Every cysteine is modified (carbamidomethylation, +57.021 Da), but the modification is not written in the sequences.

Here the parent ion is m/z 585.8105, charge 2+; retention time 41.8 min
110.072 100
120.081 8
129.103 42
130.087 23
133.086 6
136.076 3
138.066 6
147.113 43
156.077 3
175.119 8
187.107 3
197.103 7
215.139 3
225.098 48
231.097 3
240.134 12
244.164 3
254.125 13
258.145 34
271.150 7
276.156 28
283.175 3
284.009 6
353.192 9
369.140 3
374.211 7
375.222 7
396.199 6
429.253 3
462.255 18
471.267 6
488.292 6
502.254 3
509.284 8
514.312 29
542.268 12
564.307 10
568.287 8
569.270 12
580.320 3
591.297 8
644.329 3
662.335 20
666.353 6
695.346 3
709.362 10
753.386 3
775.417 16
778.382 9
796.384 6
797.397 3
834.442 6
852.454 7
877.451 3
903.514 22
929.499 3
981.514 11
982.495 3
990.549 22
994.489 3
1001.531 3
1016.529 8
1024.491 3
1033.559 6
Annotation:
- 147.113: y1
- 276.156: y2
- 375.222: y3
- 462.255: y4
- 591.297: y5
- 662.335: y6
- 775.417: y7
- 903.514: y8
- 990.549: y9
- 396.199: b3
- 509.284: b4
- 580.320: b5
- 709.362: b6
- 129.103: y1-H2O
- 130.087: y1-NH3
- 258.145: y2-H2O
- 644.329: y6-H2O
- 778.382: b7-H2O
- 877.451: b8-H2O
- 187.107: int SV
- 110.072: imm(H)
Sequence: (+43.01)-HSKLAESVEK, 98%
Mods: carbamylation on the N-terminus
Elemental formula: C49H83N15O18
Intensity explained: 57%
Source protein: FACT complex subunit SPT16 (SUPT16H, Q9Y5B9)
Protein positions: 214-223
Organism: Homo sapiens
Measured neutral mass: 1169.606 Da

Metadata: The sample comes from Homo sapiens. Protease used: trypsin. The method of fragmentation was HCD.